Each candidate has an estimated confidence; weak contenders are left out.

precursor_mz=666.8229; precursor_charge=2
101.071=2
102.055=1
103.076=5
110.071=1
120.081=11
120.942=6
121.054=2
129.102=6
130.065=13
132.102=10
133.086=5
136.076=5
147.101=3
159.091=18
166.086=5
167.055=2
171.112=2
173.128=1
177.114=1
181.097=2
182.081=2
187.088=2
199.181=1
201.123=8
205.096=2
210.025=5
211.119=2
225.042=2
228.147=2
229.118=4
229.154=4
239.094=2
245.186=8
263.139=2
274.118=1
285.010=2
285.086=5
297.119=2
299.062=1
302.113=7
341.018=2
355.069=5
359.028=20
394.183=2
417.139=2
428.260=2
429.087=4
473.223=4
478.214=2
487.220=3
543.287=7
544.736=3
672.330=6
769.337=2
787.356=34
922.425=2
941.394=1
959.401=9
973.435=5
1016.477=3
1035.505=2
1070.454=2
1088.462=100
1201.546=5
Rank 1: ARISDEDWDII (99%)
Modified residues: none
Formula: C58H89N15O21
Explained intensity: 61%
Cleavages seen: 8 of 10
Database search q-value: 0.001
From protein: Peroxisomal multifunctional enzyme type 2 (HSD17B4, P51659)
Protein positions: 109-119
Neutral mass: 1331.631 Da
Cleavage: one end was not made by the enzyme
Fragment ions:
1088.462 → b9
787.356 → b7
159.091 → imm. W
132.102 → y1
201.123 → internal IS
245.186 → y2
543.287 → b5
302.113 → internal DW
672.330 → b6
1201.546 → b10
973.435 → b8
229.118 → internal DI
544.736 → b9 2+
487.220 → b8 2+
228.147 → b2
211.119 → b2-NH3
428.260 → b4
417.139 → internal DWD
394.183 → b7 2+
263.139 → b5-H2O 2+
478.214 → b8-H2O 2+
1070.454 → b9-H2O
102.055 → imm. E
173.128 → internal IS-CO
274.118 → internal DW-CO

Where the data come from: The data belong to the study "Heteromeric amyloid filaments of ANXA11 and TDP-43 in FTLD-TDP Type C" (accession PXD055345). The biological material was derived from Homo sapiens. Digestion: chymotrypsin. Peptides were fragmented with HCD and the spectra were recorded on Q Exactive Plus.